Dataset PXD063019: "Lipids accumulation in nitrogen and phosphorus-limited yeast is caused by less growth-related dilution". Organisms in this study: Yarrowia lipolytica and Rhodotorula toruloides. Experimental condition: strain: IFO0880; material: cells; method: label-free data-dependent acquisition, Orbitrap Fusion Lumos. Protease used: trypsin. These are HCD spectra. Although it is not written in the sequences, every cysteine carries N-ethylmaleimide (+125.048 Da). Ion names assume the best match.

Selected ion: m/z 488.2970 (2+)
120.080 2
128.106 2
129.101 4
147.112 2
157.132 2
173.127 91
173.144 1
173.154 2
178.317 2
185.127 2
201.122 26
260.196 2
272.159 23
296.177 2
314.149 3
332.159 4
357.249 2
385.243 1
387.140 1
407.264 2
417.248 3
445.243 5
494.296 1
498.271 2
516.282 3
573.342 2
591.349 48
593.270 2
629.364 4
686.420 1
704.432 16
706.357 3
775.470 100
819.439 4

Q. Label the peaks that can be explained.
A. 120.080 [Imm-F], 129.101 [y1-H2O], 147.112 [y1], 157.132 [internal IA-CO], 173.127 [a2], 185.127 [internal IA], 201.122 [b2], 260.196 [y2], 272.159 [b3], 296.177 [y5^2+], 314.149 [internal PSF-H2O], 332.159 [internal PSF], 357.249 [a4], 385.243 [b4], 407.264 [y3], 445.243 [internal LPSF], 494.296 [y4], 573.342 [y5-H2O], 591.349 [y5], 686.420 [y6-H2O], 704.432 [y6], 775.470 [y7]

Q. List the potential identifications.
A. SIALPSFIK (99%)

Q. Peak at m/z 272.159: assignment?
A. The peak at m/z 272.159 belongs to b3, i.e. the first 3 residues (SIA), charge 1+.

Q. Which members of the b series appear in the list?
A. b2, b3 and b4.

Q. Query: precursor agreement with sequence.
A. Theoretical m/z = 488.2973, thus error = -0.6 ppm.